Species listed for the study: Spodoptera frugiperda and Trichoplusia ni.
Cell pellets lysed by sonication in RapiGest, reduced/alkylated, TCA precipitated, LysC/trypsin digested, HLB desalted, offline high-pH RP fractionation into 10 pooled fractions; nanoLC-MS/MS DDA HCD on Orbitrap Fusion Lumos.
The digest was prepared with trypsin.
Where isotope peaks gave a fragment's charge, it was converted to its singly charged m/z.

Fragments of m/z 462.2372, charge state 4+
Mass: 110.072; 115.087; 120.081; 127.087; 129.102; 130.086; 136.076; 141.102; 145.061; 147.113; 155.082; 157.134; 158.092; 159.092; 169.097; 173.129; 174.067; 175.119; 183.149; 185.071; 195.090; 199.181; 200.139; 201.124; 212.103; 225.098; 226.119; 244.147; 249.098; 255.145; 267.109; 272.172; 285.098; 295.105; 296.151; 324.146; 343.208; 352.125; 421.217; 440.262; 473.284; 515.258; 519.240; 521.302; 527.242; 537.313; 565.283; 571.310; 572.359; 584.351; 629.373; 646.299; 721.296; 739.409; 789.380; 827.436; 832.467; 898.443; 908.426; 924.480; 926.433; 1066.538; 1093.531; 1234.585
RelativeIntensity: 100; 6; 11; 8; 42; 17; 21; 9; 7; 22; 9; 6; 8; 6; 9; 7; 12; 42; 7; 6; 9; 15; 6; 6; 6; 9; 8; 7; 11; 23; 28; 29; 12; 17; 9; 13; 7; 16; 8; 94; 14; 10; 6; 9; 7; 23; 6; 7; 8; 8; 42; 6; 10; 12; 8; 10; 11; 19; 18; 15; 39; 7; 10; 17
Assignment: HWQLHSHPAGTGPPAPR, near certain, 99%
Mods: none
Elemental formula: C83H120N28O21
Monoisotopic mass: 1844.9183 Da
Precursor error: +0.8 ppm
Order not fixed by the main ion series: H1-W2, Q3-L4, H5-S6, P8-G12
Identified fragments: 175.119 (y1) | 272.172 (y2) | 343.208 (y3) | 440.262 (y4) | 537.313 (y5) | 324.146 (b2) | 565.283 (b4) | 789.380 (b6) | 926.433 (b7) | 158.092 (y1-17) | 255.145 (y2-17) | 908.426 (b7-18) | 1234.585 (b11-18) | 646.299 (b12-18^2) | 296.151 (a2) | 898.443 (a7) | 127.087 (int. GP-28) | 141.102 (int. PA-28) | 155.082 (int. GP) | 169.097 (int. PA) | 225.098 (int. HS) | 226.119 (int. PAG) | 110.072 (Imm-H) | 159.092 (Imm-W)